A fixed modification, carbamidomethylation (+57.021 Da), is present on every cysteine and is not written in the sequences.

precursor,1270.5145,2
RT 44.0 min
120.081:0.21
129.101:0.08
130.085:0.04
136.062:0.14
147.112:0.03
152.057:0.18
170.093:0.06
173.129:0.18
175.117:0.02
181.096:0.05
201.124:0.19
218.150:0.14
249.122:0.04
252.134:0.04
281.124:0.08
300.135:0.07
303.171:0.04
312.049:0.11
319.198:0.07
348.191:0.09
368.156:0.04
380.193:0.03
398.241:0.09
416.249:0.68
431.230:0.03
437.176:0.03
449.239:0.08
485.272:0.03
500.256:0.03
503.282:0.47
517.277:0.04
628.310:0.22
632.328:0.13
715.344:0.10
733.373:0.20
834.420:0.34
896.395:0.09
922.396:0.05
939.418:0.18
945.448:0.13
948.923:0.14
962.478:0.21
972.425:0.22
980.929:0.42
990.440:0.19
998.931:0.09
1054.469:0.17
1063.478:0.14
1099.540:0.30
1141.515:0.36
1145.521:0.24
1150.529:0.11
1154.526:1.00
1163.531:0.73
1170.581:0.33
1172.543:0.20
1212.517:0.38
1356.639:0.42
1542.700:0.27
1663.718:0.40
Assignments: y4 = 416.25, y5 = 503.28, y13 = 1356.64, y8 = 834.42, y11 = 1170.58, y10 = 1099.54, y15 = 1542.70, imm(F) = 120.08, y9 = 962.48, y7 = 733.37, b2 = 201.12, a2 = 173.13, y2 = 218.15, y9-NH3 = 945.45, y6 = 632.33, y4-H2O = 398.24, b3 = 348.19, y1-H2O = 129.10, b4 = 449.24, y3 = 319.20, int. FT = 249.12, y1-NH3 = 130.09, y1 = 147.11, y5-H2O = 485.27, b4-H2O = 431.23
Proposed sequence: SLFTS[+79.9663]QSS[+79.9663]GEGEAHQTTESPTAK [45%]; else SLFTS[+79.9663]QS[+79.9663]SGEGEAHQTTESPTAK [30%]; else SLFTSQS[+79.9663]S[+79.9663]GEGEAHQTTESPTAK [20%]
Source protein: Inactive tyrosine-protein kinase PEAK1 (Peak1, Q69Z38)
Location: 818-840
Protein's organism: Mus musculus

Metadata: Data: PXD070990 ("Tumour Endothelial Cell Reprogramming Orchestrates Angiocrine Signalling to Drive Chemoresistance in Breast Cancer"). The sample comes from Mus musculus. Recorded for this sample: strain: MMTV-PyMT tumour-derived cancer cells; material: cultured tumour epithelial cells; time: 2 days; extract: phosphopeptides (TiO2 enrichment). The digesting enzyme was trypsin. The data come from Q Exactive.